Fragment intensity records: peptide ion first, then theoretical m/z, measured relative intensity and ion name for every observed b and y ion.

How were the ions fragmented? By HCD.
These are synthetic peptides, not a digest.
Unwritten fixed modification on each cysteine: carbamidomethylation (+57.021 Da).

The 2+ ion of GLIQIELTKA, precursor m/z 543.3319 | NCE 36
(171.113,61.62%) <b(2)>
(218.150,94.19%) <y(2)>
(284.197,38.38%) <b(3)>
(319.198,72.07%) <y(3)>
(412.255,18.60%) <b(4)>
(432.282,51.17%) <y(4)>
(458.279,5.81%) <y(8)^2+>
(561.324,72.07%) <y(5)>
(654.382,5.81%) <b(6)>
(674.408,100.00%) <y(6)>
(802.467,70.95%) <y(7)>
(915.551,32.57%) <y(8)>

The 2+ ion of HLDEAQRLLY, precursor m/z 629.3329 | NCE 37
(182.081,10.00%) <y(1)>
(251.150,52.00%) <b(2)>
(295.165,2.00%) <y(2)>
(366.177,6.00%) <b(3)>
(425.712,15.00%) <b(7)^2+>
(482.254,6.00%) <b(8)^2+>
(495.220,4.00%) <b(4)>
(538.796,3.00%) <b(9)^2+>
(564.350,5.00%) <y(4)>
(566.257,6.00%) <b(5)>
(692.409,5.00%) <y(5)>
(694.315,1.00%) <b(6)>
(763.446,24.00%) <y(6)>
(850.417,2.00%) <b(7)>
(892.489,46.00%) <y(7)>
(963.501,1.00%) <b(8)>
(1007.516,100.00%) <y(8)>
(1120.600,64.99%) <y(9)>

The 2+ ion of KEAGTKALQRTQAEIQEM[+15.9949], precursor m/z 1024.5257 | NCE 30
(166.053,13.33%) <y(1)>
(295.096,13.33%) <y(2)>
(423.154,20.00%) <y(3)>
(487.251,6.67%) <b(5)>
(536.238,13.33%) <y(4)>
(615.346,20.00%) <b(6)>
(692.389,6.67%) <b(13)^2+>
(756.910,39.99%) <b(14)^2+>
(799.467,26.66%) <b(8)>
(813.452,53.32%) <b(15)^2+>
(877.481,79.98%) <b(16)^2+>
(895.957,26.66%) <y(16)^2+>
(927.526,6.67%) <b(9)>
(942.003,100.00%) <b(17)^2+>
(960.478,13.33%) <y(17)^2+>
(1121.526,6.67%) <y(9)>

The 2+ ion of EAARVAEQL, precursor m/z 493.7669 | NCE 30
(132.102,54.20%) <y(1)>
(201.087,21.69%) <b(2)>
(260.160,13.26%) <y(2)>
(364.190,3.61%) <b(7)^2+>
(389.203,2.41%) <y(3)>
(428.225,13.26%) <b(4)>
(527.294,13.26%) <b(5)>
(598.331,30.13%) <b(6)>
(715.410,4.82%) <y(6)>
(727.373,100.00%) <b(7)>
(786.447,16.87%) <y(7)>
(855.432,51.81%) <b(8)>
(857.484,4.82%) <y(8)>

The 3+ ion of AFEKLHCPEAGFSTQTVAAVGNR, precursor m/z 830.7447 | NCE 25
(219.113,16.66%) <b(2)>
(346.183,41.67%) <y(3)>
(445.252,25.00%) <y(4)>
(516.289,41.67%) <y(5)>
(556.763,8.33%) <b(9)^2+>
(587.326,100.00%) <y(6)>
(589.334,8.33%) <b(5)>
(592.282,16.66%) <b(10)^2+>
(620.793,8.33%) <b(11)^2+>
(686.394,50.00%) <y(7)>
(694.327,33.33%) <b(12)^2+>
(726.393,16.66%) <b(6)>
(737.843,33.33%) <b(13)^2+>
(787.442,75.00%) <y(8)>
(788.367,16.66%) <b(14)^2+>
(802.905,33.33%) <y(16)^2+>
(852.396,41.67%) <b(15)^2+>
(882.920,8.33%) <y(17)^2+>
(886.424,25.00%) <b(7)>
(902.920,33.33%) <b(16)^2+>
(915.501,33.33%) <y(9)>
(951.450,8.33%) <y(18)^2+>
(952.454,33.33%) <b(17)^2+>
(987.973,25.00%) <b(18)^2+>
(1016.548,25.00%) <y(10)>
(1023.491,8.33%) <b(19)^2+>
(1073.025,16.66%) <b(20)^2+>
(1103.580,33.33%) <y(11)>
(1240.578,8.33%) <b(11)>
(1307.670,16.66%) <y(13)>
(1387.646,8.33%) <b(12)>

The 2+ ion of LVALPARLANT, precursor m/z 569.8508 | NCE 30
(120.066,4.00%) <y(1)>
(213.160,38.99%) <b(2)>
(234.108,2.00%) <y(2)>
(284.197,60.99%) <b(3)>
(371.714,12.00%) <y(7)^2+>
(397.281,4.00%) <b(4)>
(428.256,2.00%) <y(8)^2+>
(645.368,2.00%) <y(6)>
(742.421,100.00%) <y(7)>
(855.505,11.00%) <y(8)>
(905.593,2.00%) <b(9)>
(926.542,46.00%) <y(9)>
(1025.610,2.00%) <y(10)>

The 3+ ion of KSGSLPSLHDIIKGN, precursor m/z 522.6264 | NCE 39
(133.061,43.33%) <y(1)>
(190.082,30.00%) <y(2)>
(216.134,10.00%) <b(2)>
(318.177,100.00%) <y(3)>
(398.719,43.33%) <y(7)^2+>
(431.261,30.00%) <y(4)>
(454.253,10.00%) <b(9)^2+>
(455.261,20.00%) <y(8)^2+>
(473.272,36.66%) <b(5)>
(498.777,6.67%) <y(9)^2+>
(511.767,86.66%) <b(10)^2+>
(544.345,13.33%) <y(5)>
(547.304,56.67%) <y(10)^2+>
(568.309,10.00%) <b(11)^2+>
(603.846,6.67%) <y(11)^2+>
(657.357,23.33%) <b(7)>
(659.372,30.00%) <y(6)>
(719.388,3.33%) <y(14)^2+>
(770.441,26.67%) <b(8)>
(796.431,26.67%) <y(7)>
(909.515,6.67%) <y(8)>
(996.547,6.67%) <y(9)>
(1093.600,39.99%) <y(10)>
(1135.611,3.33%) <b(11)>

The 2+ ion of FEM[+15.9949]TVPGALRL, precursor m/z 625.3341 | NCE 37
(277.118,9.00%) <b(2)>
(288.203,2.00%) <y(2)>
(313.703,4.00%) <y(6)^2+>
(424.154,6.00%) <b(3)>
(525.201,2.00%) <b(4)>
(529.346,4.00%) <y(5)>
(626.398,100.00%) <y(6)>
(725.467,9.00%) <y(7)>
(826.515,15.00%) <y(8)>
(973.550,3.00%) <y(9)>

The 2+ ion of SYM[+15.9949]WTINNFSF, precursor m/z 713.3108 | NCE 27
(166.086,91.02%) <y(1)>
(251.103,13.00%) <b(2)>
(253.118,100.00%) <y(2)>
(398.138,37.01%) <b(3)>
(514.230,16.00%) <y(4)>
(584.217,16.00%) <b(4)>
(628.273,10.00%) <y(5)>
(685.265,22.00%) <b(5)>
(798.349,15.00%) <b(6)>
(912.392,10.00%) <b(7)>
(1026.435,27.00%) <b(8)>
(1173.503,22.00%) <b(9)>

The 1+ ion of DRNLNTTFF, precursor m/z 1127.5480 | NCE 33
(166.086,2.00%) <y(1)>
(272.135,21.00%) <b(2)>
(313.155,10.00%) <y(2)>
(386.178,16.00%) <b(3)>
(414.202,3.00%) <y(3)>
(499.262,7.00%) <b(4)>
(613.305,13.00%) <b(5)>
(714.353,7.00%) <b(6)>
(815.401,8.00%) <b(7)>
(856.420,2.00%) <y(7)>
(962.469,17.00%) <b(8)>
(1012.521,100.00%) <y(8)>